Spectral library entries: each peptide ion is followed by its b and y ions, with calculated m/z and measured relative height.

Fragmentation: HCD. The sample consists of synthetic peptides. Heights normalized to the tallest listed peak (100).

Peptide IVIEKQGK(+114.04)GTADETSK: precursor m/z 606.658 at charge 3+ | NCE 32
1. 147.113	4.0% y1
2. 213.160	30.0% b2
3. 234.145	8.0% y2
4. 326.244	1.0% b3
5. 335.193	8.0% y3
6. 464.235	9.0% y4
7. 525.757	1.0% y9²⁺
8. 579.262	6.0% y5
9. 618.297	1.0% y11²⁺
10. 650.299	7.0% y6
11. 682.344	32.0% y12²⁺
12. 746.866	35.0% y13²⁺
13. 751.347	5.0% y7
14. 803.408	100.0% y14²⁺
15. 808.368	23.0% y8
16. 852.942	24.0% y15²⁺
17. 1050.506	3.0% y9
18. 1107.528	17.0% y10
19. 1235.586	6.0% y11
20. 1363.681	2.0% y12

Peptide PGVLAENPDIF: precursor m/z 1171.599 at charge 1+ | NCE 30
1. 155.081	16.0% b2
2. 254.150	59.0% b3
3. 279.170	5.0% y2
4. 367.234	38.0% b4
5. 438.271	37.0% b5
6. 491.250	26.0% y4
7. 567.314	100.0% b6
8. 605.293	8.0% y5
9. 681.357	54.0% b7
10. 778.409	7.0% b8
11. 893.436	33.0% b9
12. 918.457	2.0% y8
13. 1006.520	13.0% b10

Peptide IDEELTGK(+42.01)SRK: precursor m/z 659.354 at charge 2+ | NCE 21
1. 147.113	13.0% y1
2. 229.118	5.0% b2
3. 358.161	4.0% b3
4. 390.246	4.0% y3
5. 480.777	10.0% y8²⁺
6. 487.203	21.0% b4
7. 545.299	100.0% y9²⁺
8. 586.301	10.0% b10²⁺
9. 600.288	9.0% b5
10. 602.812	33.0% y10²⁺
11. 617.373	25.0% y5
12. 701.335	3.0% b6
13. 718.421	41.0% y6
14. 831.505	19.0% y7
15. 928.462	4.0% b8
16. 960.547	9.0% y8
17. 1171.595	4.0% b10

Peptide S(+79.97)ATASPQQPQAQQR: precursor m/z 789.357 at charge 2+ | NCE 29
1. 175.119	3.0% y1
2. 239.043	1.0% b2
3. 303.178	5.0% y2
4. 340.090	11.0% b3
5. 411.128	3.0% b4
6. 431.236	7.0% y3
7. 492.254	2.0% y8²⁺
8. 498.160	7.0% b5
9. 502.273	8.0% y4
10. 540.781	74.0% y9²⁺
11. 584.297	26.0% y10²⁺
12. 619.815	3.0% y11²⁺
13. 630.332	3.0% y5
14. 670.339	2.0% y12²⁺
15. 727.385	97.0% y6
16. 851.329	3.0% b8
17. 855.443	23.0% y7
18. 983.502	6.0% y8
19. 1080.554	100.0% y9
20. 1167.587	28.0% y10
21. 1238.624	9.0% y11

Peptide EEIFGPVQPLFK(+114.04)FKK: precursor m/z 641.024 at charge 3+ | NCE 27
1. 259.092	24.0% b2
2. 275.208	1.0% y2
3. 372.177	6.0% b3
4. 422.276	1.0% y3
5. 511.313	6.0% y7²⁺
6. 575.343	4.0% y8²⁺
7. 576.266	1.0% b5
8. 624.877	2.0% y9²⁺
9. 664.414	2.0% y4
10. 673.403	36.0% y10²⁺
11. 701.914	100.0% y11²⁺
12. 772.388	2.0% b7
13. 775.448	86.0% y12²⁺
14. 811.482	3.0% y5
15. 831.990	24.0% y13²⁺
16. 896.511	1.0% y14²⁺
17. 924.567	1.0% y6
18. 1021.619	36.0% y7
19. 1149.678	4.0% y8
20. 1248.746	1.0% y9

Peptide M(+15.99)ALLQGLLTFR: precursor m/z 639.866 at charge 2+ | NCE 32
1. 175.119	8.0% y1
2. 219.080	76.0% b2
3. 322.187	7.0% y2
4. 332.164	97.0% b3
5. 423.235	16.0% y3
6. 445.248	9.0% b4
7. 474.287	1.0% y8²⁺
8. 536.319	17.0% y4
9. 573.307	2.0% b5
10. 630.328	2.0% b6
11. 649.403	8.0% y5
12. 706.425	79.0% y6
13. 834.483	93.0% y7
14. 947.567	100.0% y8
15. 1060.651	40.0% y9
16. 1131.688	8.0% y10

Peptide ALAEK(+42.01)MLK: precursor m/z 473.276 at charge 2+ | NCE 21
1. 147.113	9.0% y1
2. 185.128	36.0% b2
3. 256.166	6.0% b3
4. 260.197	3.0% y2
5. 381.215	16.0% y6²⁺
6. 385.208	1.0% b4
7. 391.237	2.0% y3
8. 437.757	11.0% y7²⁺
9. 555.314	1.0% b5
10. 561.343	6.0% y4
11. 686.354	2.0% b6
12. 690.385	16.0% y5
13. 761.423	100.0% y6
14. 799.438	3.0% b7
15. 874.507	2.0% y7

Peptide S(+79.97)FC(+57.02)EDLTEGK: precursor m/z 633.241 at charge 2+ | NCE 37
1. 147.113	38.0% y1
2. 204.134	100.0% y2
3. 333.177	43.0% y3
4. 434.225	68.0% y4
5. 475.105	3.0% b3
6. 476.208	9.0% y8²⁺
7. 547.309	37.0% y5
8. 662.336	50.0% y6
9. 791.378	74.0% y7
10. 951.409	55.0% y8
11. 1098.477	5.0% y9